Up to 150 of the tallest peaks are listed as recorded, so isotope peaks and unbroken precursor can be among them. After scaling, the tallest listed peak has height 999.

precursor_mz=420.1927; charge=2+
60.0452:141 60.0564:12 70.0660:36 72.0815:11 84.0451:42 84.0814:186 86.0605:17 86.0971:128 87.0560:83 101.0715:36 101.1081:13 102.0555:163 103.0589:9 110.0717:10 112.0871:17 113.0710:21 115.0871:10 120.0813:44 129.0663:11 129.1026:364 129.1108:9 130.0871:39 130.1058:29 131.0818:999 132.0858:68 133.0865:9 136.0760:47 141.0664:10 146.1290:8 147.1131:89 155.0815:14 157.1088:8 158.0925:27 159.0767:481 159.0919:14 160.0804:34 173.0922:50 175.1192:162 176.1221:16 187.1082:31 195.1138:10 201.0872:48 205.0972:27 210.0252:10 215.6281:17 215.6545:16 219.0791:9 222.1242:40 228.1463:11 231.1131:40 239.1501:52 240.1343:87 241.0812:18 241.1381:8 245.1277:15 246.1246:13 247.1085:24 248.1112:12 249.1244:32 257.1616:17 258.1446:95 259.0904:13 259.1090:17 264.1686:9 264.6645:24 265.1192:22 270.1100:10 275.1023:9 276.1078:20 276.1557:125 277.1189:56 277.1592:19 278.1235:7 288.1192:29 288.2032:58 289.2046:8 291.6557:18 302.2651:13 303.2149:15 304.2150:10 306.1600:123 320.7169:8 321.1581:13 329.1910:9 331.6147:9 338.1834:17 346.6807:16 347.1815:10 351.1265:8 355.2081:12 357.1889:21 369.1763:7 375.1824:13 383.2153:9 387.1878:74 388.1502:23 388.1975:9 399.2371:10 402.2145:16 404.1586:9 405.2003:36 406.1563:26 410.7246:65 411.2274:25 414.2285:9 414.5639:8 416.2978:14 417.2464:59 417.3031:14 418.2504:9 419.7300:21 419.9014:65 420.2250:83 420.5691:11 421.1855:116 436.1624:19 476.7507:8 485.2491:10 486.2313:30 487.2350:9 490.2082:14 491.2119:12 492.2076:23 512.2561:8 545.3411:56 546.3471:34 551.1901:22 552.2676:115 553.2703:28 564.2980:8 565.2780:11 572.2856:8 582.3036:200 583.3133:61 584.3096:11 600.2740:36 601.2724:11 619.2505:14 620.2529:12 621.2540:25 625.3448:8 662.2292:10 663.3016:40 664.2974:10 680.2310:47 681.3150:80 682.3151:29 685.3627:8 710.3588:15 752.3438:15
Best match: SAEFEEK - 0.99
Modifications: none
Precursor error: -0.0 ppm
Matched intensity: 55%
Bonds covered: 6 of 6
Protein: Photosystem I reaction center subunit II (psaD, D1J785)
Precursor neutral mass: 838.371 Da
Peak labels: a1 (60.0452), imm. E-H2O (84.0451), imm. K-NH3 (84.0814), imm. K (101.1081), imm. E (102.0555), imm. E 13C (103.0589), imm. F (120.0813), y1-H2O (129.1026), y1-NH3 (130.0871), y1-H2O 13C (130.1058), a2 (131.0818), a2 13C (132.0858), b2-H2O (141.0664), y1 (147.1131), b2 (159.0767), b2 13C (160.0804), int(AE-CO) (173.0922), int(AE) (201.0872), int(EF-CO) (249.1244), y2-H2O (258.1446), int(EF-H2O) (259.1090), b3-H2O (270.1100), y2 (276.1557), int(EF) (277.1189), y2 13C (277.1592), int(EF) 13C (278.1235), b3 (288.1192), y3-H2O (387.1878), y3 (405.2003), y4 (552.2676), y4 13C (553.2703), y5-H2O (663.3016), y5 (681.3150), y5 13C (682.3151), y6 (752.3438)
Probably mixed in: RAEENLKEIR, charge 3, m/z 419.90; its peaks: y1 (175.1192), b2 (228.1463), y2 (288.2032), b3 (357.1889), y3 (417.2464), b4 (486.2313), y4 (545.3411), b5 (600.2740)

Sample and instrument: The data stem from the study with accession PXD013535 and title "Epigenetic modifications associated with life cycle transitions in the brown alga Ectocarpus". Material from Ectocarpus siliculosus was analysed. Sample conditions: strain: Ec32; material: histones from isolated nuclei; extract: acid-extracted histones, SDS-PAGE gel band, protease digest. Cleaved with trypsin. Recorded with HCD fragmentation (instrument: Q Exactive HF-X).